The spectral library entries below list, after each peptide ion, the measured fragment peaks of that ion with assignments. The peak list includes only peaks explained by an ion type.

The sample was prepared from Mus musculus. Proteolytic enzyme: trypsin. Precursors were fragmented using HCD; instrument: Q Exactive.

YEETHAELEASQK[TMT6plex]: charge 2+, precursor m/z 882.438
110.072:100 (imm H)
136.076:34 (imm Y)
181.108:12 (internal HA-28)
209.104:38 (internal HA)
230.170:72 (whole tag)
239.114:39 (internal TH)
265.119:43 (a(2))
293.113:29 (b(2))
310.152:7 (internal THA)
350.146:14 (internal ETH-18)
368.157:13 (internal ETH)
376.276:80 (y(1))
439.194:13 (internal ETHA)
504.336:38 (y(2))
591.367:71 (y(3))
632.267:21 (a(5))
642.252:6 (b(5)-18)
660.263:16 (b(5))
662.403:67 (y(4))
703.303:7 (a(6))
731.298:26 (b(6))
773.432:17 (y(5)-18)
791.448:51 (y(5))
860.342:17 (b(7))
904.530:45 (y(6))
1015.563:15 (y(7)-18)
1033.572:42 (y(7))
1104.609:47 (y(8))
Estimated confidence: 99%